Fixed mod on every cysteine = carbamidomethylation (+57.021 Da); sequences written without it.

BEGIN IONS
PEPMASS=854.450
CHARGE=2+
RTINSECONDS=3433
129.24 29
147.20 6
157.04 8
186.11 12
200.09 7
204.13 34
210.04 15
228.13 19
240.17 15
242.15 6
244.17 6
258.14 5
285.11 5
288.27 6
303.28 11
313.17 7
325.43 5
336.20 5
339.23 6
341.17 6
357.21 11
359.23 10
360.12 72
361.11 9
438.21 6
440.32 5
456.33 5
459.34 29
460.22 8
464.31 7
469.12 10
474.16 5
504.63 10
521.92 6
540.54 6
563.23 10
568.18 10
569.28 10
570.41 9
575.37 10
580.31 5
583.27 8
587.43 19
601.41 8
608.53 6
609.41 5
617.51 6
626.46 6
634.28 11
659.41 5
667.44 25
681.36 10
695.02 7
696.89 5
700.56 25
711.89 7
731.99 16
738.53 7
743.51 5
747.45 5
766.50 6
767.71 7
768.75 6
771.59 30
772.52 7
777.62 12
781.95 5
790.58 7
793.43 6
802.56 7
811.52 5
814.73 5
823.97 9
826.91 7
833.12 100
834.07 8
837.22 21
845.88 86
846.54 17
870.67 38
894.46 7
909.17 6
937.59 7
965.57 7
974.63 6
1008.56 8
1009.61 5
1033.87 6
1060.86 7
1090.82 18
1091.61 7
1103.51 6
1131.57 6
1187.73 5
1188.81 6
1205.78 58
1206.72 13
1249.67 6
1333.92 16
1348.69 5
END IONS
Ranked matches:
  (carb)-TTEKDGYVALQVGVGK (prob. 80%)
Peaks accounted for: [(147.20, "y1"), (204.13, "y2"), (303.28, "y3"), (459.34, "y5"), (587.43, "y6"), (700.56, "y7"), (771.59, "y8"), (870.67, "y9"), (1090.82, "y11"), (1205.78, "y12"), (1333.92, "y13"), (667.44, "y13²⁺"), (731.99, "y14²⁺"), (937.59, "b8"), (1008.56, "b9"), (1249.67, "b11"), (1348.69, "b12"), (129.24, "y1-H2O"), (1187.73, "y12-H2O"), (1188.81, "y12-NH3"), (228.13, "b2-H2O"), (357.21, "b3-H2O"), (601.41, "b5-NH3"), (845.88, "p-H2O²⁺"), (460.22, "y5 iso1"), (772.52, "y8 iso1"), (1009.61, "b9 iso1"), (1206.72, "y12 iso1")]

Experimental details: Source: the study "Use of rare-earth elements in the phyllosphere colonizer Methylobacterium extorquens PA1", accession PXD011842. The specimen is from Methylorubrum extorquens PA1. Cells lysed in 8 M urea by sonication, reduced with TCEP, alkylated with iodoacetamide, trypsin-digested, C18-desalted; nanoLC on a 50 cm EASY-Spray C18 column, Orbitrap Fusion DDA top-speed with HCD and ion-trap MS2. Sample conditions: strain: PA1; material: bacterial cells. Proteolysis: trypsin. The instrument was Orbitrap Fusion, and the fragmentation method was HCD. MS2 resolution: low (0.5 m/z tolerance).